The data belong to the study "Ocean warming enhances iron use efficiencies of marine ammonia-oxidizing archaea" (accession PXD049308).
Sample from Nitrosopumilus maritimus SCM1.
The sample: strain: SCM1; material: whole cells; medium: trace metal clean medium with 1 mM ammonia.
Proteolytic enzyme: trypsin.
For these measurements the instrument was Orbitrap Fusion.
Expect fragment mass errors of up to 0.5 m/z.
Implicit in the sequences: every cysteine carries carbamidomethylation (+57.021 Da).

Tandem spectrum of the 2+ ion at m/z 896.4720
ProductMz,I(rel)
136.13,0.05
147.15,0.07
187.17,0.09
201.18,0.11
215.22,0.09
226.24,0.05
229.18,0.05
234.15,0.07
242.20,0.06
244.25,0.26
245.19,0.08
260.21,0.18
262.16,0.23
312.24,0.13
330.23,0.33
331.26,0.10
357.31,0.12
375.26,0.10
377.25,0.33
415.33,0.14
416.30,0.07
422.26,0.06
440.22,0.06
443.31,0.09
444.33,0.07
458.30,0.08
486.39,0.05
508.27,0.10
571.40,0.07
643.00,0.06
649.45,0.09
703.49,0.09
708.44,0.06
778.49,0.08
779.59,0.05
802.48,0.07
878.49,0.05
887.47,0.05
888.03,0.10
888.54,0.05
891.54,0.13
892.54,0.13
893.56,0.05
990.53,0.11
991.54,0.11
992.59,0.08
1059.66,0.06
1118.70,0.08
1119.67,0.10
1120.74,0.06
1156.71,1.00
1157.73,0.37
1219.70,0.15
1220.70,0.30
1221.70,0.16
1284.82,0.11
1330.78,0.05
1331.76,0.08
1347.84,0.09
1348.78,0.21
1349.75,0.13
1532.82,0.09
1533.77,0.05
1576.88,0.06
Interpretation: NFDMKPSGIVSQLDLK, probability 0.99
Modifications: none
Chemical formula: C79H130N20O25S
Calculated mass: 1790.9237 Da
Explained intensity: 47%
Bonds covered: 11 of 15
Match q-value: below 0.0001
Organism: Nitrosopumilus maritimus
Residues whose order the peaks leave open: N1-F2, S7-G8, S11-L13
Peak assignments: 147.15 y1+ | 234.15 a2+ | 242.20 y2-H2O+ | 244.25 b2-H2O+ | 260.21 y2+ | 262.16 b2+ | 357.31 y3-H2O+ | 375.26 y3+ | 377.25 b3+ | 458.30 y8++ | 508.27 b4+ | 643.00 y12++ | 703.49 y6+ | 708.44 y13++ | 887.47 prec-H2O++ | 990.53 b9+ | 1059.66 y10+ | 1156.71 y11+ | 1157.73 y11+ isotope | 1284.82 y12+ | 1532.82 b14+ | 1533.77 b14+ isotope